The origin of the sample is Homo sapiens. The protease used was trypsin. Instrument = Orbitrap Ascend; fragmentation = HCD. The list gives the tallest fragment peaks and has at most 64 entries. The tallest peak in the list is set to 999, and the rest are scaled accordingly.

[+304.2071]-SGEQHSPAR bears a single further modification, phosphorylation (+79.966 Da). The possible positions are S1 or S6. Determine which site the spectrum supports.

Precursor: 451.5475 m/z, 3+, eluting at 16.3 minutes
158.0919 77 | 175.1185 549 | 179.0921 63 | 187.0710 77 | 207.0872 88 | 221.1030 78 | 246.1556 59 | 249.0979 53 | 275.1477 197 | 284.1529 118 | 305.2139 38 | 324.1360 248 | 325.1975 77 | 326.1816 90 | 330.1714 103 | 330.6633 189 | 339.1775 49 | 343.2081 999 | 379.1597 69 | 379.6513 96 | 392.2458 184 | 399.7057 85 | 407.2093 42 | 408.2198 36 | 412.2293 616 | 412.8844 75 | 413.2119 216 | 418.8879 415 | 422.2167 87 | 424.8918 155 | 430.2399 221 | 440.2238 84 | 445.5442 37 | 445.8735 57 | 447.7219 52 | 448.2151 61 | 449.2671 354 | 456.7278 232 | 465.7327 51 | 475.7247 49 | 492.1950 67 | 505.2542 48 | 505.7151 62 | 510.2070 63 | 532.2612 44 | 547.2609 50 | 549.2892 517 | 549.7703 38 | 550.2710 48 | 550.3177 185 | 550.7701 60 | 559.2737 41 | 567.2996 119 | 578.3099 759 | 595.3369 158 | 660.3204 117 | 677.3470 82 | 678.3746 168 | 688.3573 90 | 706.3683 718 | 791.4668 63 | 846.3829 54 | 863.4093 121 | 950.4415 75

It is on S6, making the peptide [+304.2071]-SGEQHS[+79.9663]PAR. What is seen for b2 at 449.2671, b3 at 578.3099 and b4 at 706.3683 fits S6 and does not fit S1.

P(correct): 99%
Fragment ions: 158.0919 (y1-NH3) | 175.1185 (y1) | 187.0710 (internal GE) | 246.1556 (y2) | 275.1477 (y5-H3PO4(2+)) | 305.2139 (intact tag) | 324.1360 (y5(2+)) | 325.1975 (y3-H2O) | 326.1816 (y3-NH3) | 339.1775 (y6-H3PO4(2+)) | 343.2081 (y3) | 379.1597 (y6-H2O(2+)) | 379.6513 (y6-NH3(2+)) | 392.2458 (b1) | 412.2293 (y4-H3PO4) | 413.2119 (b5-H2O(2+)) | 418.8879 (parent-H3PO4(3+)) | 422.2167 (b5(2+)) | 445.5442 (parent-H2O(3+)) | 445.8735 (parent-NH3(3+)) | 449.2671 (b2) | 456.7278 (b6-H3PO4(2+)) | 492.1950 (y4-H2O) | 505.2542 (b7-H3PO4(2+)) | 505.7151 (b6(2+)) | 510.2070 (y4) | 549.2892 (y5-H3PO4) | 550.3177 (a3) | 578.3099 (b3) | 677.3470 (y6-H3PO4) | 678.3746 (a4) | 688.3573 (b4-H2O) | 706.3683 (b4) | 863.4093 (y8-H3PO4)